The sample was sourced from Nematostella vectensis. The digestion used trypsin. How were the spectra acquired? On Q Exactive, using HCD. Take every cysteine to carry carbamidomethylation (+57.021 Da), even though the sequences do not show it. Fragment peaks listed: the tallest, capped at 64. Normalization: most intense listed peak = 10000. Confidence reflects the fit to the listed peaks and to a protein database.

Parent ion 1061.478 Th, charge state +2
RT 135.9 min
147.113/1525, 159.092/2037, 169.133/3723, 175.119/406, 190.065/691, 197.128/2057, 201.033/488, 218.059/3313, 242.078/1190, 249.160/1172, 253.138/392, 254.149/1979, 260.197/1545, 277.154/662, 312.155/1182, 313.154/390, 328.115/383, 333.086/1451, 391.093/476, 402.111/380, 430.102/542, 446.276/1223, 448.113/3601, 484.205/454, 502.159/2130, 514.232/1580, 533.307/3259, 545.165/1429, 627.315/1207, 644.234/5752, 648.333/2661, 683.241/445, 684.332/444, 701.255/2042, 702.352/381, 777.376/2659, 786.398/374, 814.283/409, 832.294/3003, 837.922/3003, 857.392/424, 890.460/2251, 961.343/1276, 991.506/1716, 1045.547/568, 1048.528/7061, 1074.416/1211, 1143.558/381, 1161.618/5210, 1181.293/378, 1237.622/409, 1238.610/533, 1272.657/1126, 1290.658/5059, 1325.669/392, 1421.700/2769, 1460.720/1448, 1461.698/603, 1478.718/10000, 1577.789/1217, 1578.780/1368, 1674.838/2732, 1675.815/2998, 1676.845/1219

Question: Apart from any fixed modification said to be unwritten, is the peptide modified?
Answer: None.

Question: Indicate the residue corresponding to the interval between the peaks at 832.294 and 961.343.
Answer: Spacing 129.049 -> glutamate (E), residue mass 129.043.

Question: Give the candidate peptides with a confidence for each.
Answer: GCDDPVGMELGTIEDSWLK
Match confidence: 99%

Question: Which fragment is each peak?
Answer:
147.113	y1
159.092	imm(W)
169.133	int(PV-CO)
190.065	a2
197.128	int(PV)
218.059	b2
254.149	int(PVG)
260.197	y2
312.155	int(DPV)
328.115	int(DDP)
333.086	b3
391.093	int(CDD)
430.102	b4-H2O
446.276	y3
448.113	b4
514.232	int(PVGME)
533.307	y4
545.165	b5
627.315	int(PVGMEL)
644.234	b6
648.333	y5
683.241	b7-H2O
701.255	b7
702.352	y12-H2O(2+)
777.376	y6
814.283	b8-H2O
832.294	b8
837.922	y15(2+)
890.460	y7
961.343	b9
991.506	y8
1048.528	y9
1074.416	b10
1161.618	y10
1272.657	y11-H2O
1290.658	y11
1421.700	y12
1460.720	y13-H2O
1461.698	y13-NH3
1478.718	y13
1577.789	y14
1578.780	y14 iso1
1674.838	y15

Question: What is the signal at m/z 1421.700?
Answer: The ion observed at m/z 1421.700 is y12. It represents the last 12 residues (MELGTIEDSWLK), charge 1+.

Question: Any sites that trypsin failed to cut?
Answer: No missed cleavages.

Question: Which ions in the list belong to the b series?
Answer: b2, b3, b4, b5, b6, b7, b8, b9 and b10.